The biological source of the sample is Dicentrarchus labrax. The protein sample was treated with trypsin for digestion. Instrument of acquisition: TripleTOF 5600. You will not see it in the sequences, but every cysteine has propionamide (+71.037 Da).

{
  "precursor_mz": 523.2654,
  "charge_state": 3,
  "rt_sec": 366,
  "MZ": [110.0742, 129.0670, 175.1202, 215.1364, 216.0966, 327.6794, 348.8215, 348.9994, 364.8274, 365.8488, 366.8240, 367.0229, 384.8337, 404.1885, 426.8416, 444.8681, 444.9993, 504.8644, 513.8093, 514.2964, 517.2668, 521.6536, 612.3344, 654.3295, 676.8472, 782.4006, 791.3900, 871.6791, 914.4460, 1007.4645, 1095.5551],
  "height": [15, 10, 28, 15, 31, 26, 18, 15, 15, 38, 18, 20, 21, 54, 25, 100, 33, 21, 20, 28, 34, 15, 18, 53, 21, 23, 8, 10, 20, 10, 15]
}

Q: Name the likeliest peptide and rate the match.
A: TNEKAELQHLNDR, 99%

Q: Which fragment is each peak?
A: y3 404.1885, y5 654.3295, y4 517.2668, b2 216.0966, y1 175.1202, y6 782.4006, y11^2 676.8472, b8 914.4460, y10^2 612.3344, immonium H 110.0742, y9 1095.5551

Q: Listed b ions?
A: b2 and b8.

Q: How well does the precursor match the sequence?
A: Calculation gives m/z 523.2656, hence an error of -0.4 ppm.

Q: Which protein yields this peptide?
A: Desmin (A0A8C4ESL9), residues 146 to 158; number of other genes with the same peptide: 3.